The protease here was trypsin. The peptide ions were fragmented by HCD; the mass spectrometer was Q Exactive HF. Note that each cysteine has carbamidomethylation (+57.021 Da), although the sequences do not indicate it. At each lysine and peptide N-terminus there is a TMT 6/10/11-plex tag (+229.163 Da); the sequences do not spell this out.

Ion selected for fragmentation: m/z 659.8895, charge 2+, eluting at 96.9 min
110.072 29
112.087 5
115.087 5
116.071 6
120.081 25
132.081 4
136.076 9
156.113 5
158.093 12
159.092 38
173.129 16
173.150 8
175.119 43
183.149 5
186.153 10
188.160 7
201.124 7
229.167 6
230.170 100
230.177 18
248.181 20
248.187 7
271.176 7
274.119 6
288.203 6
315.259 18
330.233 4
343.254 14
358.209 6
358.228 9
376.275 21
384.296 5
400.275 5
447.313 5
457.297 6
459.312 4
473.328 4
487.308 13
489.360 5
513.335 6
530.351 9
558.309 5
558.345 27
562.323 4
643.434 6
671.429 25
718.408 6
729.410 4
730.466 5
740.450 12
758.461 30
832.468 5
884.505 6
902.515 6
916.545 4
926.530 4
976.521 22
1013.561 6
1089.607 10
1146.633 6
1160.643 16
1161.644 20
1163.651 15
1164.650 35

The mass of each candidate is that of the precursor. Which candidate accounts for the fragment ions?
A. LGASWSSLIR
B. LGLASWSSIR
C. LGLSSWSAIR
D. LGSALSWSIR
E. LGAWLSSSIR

Select D (LGSALSWSIR). b and y ions that find a matching peak: 6 for A, 6 for B, 5 for C, 10 for D and 5 for E.

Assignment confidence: 0.99
Assignments:
imm R-NH3 112.087
y1-NH3 158.093
imm W 159.092
y1 175.119
whole tag 230.170
y2-NH3 271.176
y2 288.203
a1 315.259
b1 343.254
y3-NH3 358.209
b2 400.275
a3 459.312
b3 487.308
a4 530.351
b4 558.345
a5 643.434
b5 671.429
a6 730.466
b6-H2O 740.450
b6 758.461
y7 832.468
b7-H2O 926.530
y9 976.521
b8-H2O 1013.561